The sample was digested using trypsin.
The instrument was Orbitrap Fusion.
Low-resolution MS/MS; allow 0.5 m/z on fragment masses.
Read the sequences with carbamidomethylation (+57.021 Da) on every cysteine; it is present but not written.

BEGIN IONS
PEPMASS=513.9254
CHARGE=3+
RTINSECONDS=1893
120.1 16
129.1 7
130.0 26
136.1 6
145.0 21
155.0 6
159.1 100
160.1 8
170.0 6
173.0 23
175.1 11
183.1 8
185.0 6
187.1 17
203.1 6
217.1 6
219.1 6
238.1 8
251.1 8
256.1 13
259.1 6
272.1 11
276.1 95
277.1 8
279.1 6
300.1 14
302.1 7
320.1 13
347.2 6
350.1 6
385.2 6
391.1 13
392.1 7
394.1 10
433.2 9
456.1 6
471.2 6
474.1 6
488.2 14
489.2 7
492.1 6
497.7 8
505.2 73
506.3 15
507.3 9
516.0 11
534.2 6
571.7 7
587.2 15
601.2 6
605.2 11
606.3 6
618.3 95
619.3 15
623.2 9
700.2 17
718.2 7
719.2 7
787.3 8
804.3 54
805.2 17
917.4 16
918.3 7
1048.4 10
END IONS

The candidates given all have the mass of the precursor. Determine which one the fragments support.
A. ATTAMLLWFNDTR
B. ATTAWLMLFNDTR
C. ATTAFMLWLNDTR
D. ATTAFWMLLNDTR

Candidate C. Per candidate, the matched b and y ions number 5 for A, 5 for B, 11 for C and 8 for D.

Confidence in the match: almost certain
Identified fragments: 175.1 y(1) +R, 276.1 y(2) +T, 391.1 y(3) +D, 505.2 y(4) +N, 618.3 y(5) +L, 804.3 y(6) +W, 917.4 y(7) +L, 1048.4 y(8) +M, 173.0 b(2) +AT, 492.1 b(5) +TAF, 623.2 b(6) +M, 259.1 y(2)-NH3, 488.2 y(4)-NH3, 601.2 y(5)-NH3, 787.3 y(6)-NH3, 155.0 b(2)-H2O, 256.1 b(3)-H2O, 605.2 b(6)-H2O, 145.0 a(2), 394.1 y(6)-NH3²⁺ or y(6)-H2O²⁺, 120.1 Imm-F, 159.1 Imm-W, 506.3 y(4) 13C, 606.3 b(6)-H2O 13C, 619.3 y(5) 13C, 805.2 y(6) 13C, 918.3 y(7) 13C